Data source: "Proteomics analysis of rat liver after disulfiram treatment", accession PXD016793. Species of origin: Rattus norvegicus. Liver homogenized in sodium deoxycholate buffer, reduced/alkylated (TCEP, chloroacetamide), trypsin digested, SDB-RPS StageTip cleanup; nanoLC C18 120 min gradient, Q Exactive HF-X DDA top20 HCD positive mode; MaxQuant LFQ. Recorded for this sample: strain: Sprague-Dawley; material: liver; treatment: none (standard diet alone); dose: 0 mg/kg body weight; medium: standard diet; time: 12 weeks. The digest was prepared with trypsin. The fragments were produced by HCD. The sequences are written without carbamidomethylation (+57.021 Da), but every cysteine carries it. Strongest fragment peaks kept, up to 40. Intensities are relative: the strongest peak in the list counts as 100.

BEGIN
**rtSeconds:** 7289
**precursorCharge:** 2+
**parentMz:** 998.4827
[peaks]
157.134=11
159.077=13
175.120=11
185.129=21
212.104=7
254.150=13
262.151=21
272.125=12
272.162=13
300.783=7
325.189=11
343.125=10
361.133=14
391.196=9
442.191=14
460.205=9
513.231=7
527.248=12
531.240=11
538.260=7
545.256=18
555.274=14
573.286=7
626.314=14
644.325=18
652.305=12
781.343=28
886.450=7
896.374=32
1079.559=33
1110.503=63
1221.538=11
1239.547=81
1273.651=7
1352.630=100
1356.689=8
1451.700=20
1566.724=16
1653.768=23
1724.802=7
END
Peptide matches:
- LASASDVLELTDENFESR: 99%
Theoretical neutral mass: 1994.9433 Da; Mass error: +3.8 ppm; Explained intensity: 81%; Bond coverage: 15 of 17; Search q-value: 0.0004; Protein: Protein disulfide-isomerase A3 (Pdia3, P11598); Precursor neutral mass: 1994.951 Da; Cleavage: one end was not made by the enzyme; Residues the ladder does not order: L1-A2, L10-T11
Peak identities:
- 157.134: a2
- 159.077: int. AS
- 175.120: y1
- 185.129: b2
- 254.150: b3-H2O
- 262.151: y2
- 272.162: b3
- 325.189: b4-H2O
- 361.133: int. SASD
- 391.196: y3
- 527.248: b6-H2O
- 538.260: y4
- 545.256: b6
- 626.314: b7-H2O
- 644.325: b7
- 652.305: y5
- 781.343: y6
- 886.450: b9
- 896.374: y7
- 1110.503: y9
- 1221.538: y10-H2O
- 1239.547: y10
- 1352.630: y11
- 1451.700: y12
- 1566.724: y13
- 1653.768: y14
- 1724.802: y15